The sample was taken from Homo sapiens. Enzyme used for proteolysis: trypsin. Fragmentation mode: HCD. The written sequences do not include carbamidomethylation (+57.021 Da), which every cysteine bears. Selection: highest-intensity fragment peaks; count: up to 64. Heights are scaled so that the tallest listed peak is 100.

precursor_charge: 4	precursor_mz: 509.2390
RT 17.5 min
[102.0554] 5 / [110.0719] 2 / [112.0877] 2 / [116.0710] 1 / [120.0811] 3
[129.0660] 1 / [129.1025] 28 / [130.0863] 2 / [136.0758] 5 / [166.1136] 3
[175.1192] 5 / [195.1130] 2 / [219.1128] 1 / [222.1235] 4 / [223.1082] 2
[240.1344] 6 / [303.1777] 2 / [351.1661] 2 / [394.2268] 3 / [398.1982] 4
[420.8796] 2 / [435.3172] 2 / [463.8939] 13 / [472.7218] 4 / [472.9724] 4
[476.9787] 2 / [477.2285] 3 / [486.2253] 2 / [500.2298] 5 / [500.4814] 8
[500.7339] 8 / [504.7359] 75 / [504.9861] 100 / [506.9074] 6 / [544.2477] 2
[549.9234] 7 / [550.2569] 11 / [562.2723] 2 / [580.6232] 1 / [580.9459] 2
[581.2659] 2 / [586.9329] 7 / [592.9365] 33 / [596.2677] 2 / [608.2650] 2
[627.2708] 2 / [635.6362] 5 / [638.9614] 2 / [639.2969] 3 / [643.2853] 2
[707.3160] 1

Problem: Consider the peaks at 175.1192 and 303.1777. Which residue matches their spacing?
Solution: Delta = 128.0585; match: glutamine (Q) (residue mass 128.0586).

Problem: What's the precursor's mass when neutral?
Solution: Result 2032.927 Da; calc: (m/z − 1.00728) × 4.

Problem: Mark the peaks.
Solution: a1 at 102.0554, immonium R-NH3 at 112.0877, y1 at 175.1192, b2-H2O at 240.1344, y2 at 303.1777, y9^3+ at 420.8796, y10^3+ at 463.8939, y14^4+ at 476.9787, y14^4+ 13C at 477.2285, precursor-H2O^4+ at 504.7359, precursor-NH3^4+ at 504.9861, y11^3+ at 506.9074, y8-NH3^2+ at 544.2477, y12^3+ at 549.9234, y12^3+ 13C at 550.2569, y4 at 562.2723, y13^3+ at 592.9365, y14^3+ at 635.6362

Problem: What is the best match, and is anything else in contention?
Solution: EKEEEERQREEMQQR
ID confidence: almost certain, 99%